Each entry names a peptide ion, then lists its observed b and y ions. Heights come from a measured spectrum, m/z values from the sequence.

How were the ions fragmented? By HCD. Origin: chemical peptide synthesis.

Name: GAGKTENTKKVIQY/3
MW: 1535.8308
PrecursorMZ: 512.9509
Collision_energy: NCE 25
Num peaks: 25
129.07 18 b2
182.08 68 y1
186.09 2 b3
310.14 16 y2
314.18 4 b4
380.19 3 b8 2+
415.23 2 b5
423.22 3 y3
440.27 5 y7 2+
444.23 3 b9 2+
497.29 16 y8 2+
508.28 12 b10 2+
544.27 7 b6
557.81 19 b11 2+
561.81 2 y9 2+
612.34 30 y10 2+
614.36 72 b12 2+
650.39 6 y5
658.32 7 b7
676.38 6 y11 2+
678.39 100 b13 2+
704.89 59 y12 2+
759.36 4 b8
778.48 4 y6
887.46 2 b9

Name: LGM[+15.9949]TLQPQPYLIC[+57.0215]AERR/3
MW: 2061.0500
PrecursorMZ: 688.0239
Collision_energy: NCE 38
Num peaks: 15
171.11 15 b2
175.12 64 y1
318.15 12 b3
331.22 12 y2
419.20 6 b4
589.31 52 y9 2+
653.34 7 y10 2+
691.33 4 y5
701.87 100 y11 2+
757.39 46 b7
765.90 10 y12 2+
804.41 6 y6
822.44 17 y13 2+
872.96 14 y14 2+
1177.61 14 y9

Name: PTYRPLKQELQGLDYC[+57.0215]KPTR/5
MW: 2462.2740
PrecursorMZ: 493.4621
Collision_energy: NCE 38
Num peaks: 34
175.12 30 y1
187.11 3 y3 2+
199.11 10 b2
251.16 1 y4 2+
259.64 3 b4 2+
276.17 7 y2
308.17 2 b5 2+
331.18 7 y5 2+
364.71 3 b6 2+
373.22 100 y3
409.57 1 b10 3+
412.71 14 y6 2+
413.20 7 y10 3+
428.76 4 b7 2+
470.22 13 y7 2+
492.78 9 b8 2+
501.31 32 y4
518.27 8 b4
526.76 3 y8 2+
555.27 13 y9 2+
557.31 8 b9 2+
613.85 2 b10 2+
661.35 26 y5
675.85 1 y11 2+
706.39 1 b12 2+
728.41 7 b6
820.44 2 b14 2+
824.41 13 y6
856.50 5 b7
939.44 12 y7
984.56 1 b8
1052.52 2 y8
1109.54 3 y9
1113.61 1 b9

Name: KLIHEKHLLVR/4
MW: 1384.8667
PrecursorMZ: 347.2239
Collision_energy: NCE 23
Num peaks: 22
175.12 7 y1
194.14 3 y3 2+
246.67 3 b4 2+
250.68 17 y4 2+
274.19 52 y2
298.86 4 y7 3+
319.21 20 y5 2+
333.87 5 b8 3+
344.54 21 y8 3+
355.27 2 b3
371.57 6 b9 3+
382.24 26 y9 3+
383.26 7 y6 2+
387.27 67 y3
419.93 100 y10 3+
443.77 8 b7 2+
447.78 19 y7 2+
500.36 21 y4
516.31 35 y8 2+
572.85 7 y9 2+
621.37 3 b5
637.41 7 y5

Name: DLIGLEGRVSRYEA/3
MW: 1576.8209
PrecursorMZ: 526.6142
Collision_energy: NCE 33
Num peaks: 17
219.10 1 y2
229.12 29 b2
342.20 2 b3
382.16 1 y3
399.22 1 b4
440.74 1 y7 2+
469.25 10 y8 2+
533.77 6 y9 2+
538.26 1 y4
590.31 7 y10 2+
618.82 100 y11 2+
625.29 1 y5
675.36 70 y12 2+
680.37 1 b12 2+
724.36 1 y6
731.90 1 y13 2+
937.48 1 y8